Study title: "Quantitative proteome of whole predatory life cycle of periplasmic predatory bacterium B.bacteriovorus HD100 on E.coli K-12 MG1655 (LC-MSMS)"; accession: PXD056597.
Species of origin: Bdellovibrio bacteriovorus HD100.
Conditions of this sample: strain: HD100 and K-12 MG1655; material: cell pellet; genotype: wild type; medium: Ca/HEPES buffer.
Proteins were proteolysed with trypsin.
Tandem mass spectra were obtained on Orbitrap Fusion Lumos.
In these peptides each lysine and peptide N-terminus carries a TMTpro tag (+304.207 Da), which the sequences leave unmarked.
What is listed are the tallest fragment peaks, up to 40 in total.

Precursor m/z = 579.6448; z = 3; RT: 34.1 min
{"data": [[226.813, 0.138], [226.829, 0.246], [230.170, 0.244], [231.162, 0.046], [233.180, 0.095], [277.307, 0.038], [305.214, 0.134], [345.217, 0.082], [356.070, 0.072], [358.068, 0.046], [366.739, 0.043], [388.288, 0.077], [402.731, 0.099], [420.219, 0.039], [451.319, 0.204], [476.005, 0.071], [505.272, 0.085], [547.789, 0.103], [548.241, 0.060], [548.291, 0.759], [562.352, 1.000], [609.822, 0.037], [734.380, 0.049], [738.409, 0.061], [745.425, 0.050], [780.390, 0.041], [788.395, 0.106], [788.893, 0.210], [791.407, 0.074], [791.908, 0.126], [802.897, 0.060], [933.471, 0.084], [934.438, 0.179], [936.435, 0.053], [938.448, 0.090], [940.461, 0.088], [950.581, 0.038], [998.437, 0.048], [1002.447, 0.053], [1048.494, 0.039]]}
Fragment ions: 231.16 [b1^2], 305.21 [tag ion], 345.22 [b3^2], 402.73 [b4^2], 420.22 [y4], 609.82 [b8^2], 734.38 [y7], 933.47 [y9], 1048.49 [y10]
Likeliest peptide: RLDDAQTNVSGTR, 90%
Molecular formula: C64[13C]7H122N22[15N]2O26; Calculated mass: 1735.9138 Da; Matched intensity: 12%; Bond coverage: 6 of 12; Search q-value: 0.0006; Taxon: Bdellovibrio bacteriovorus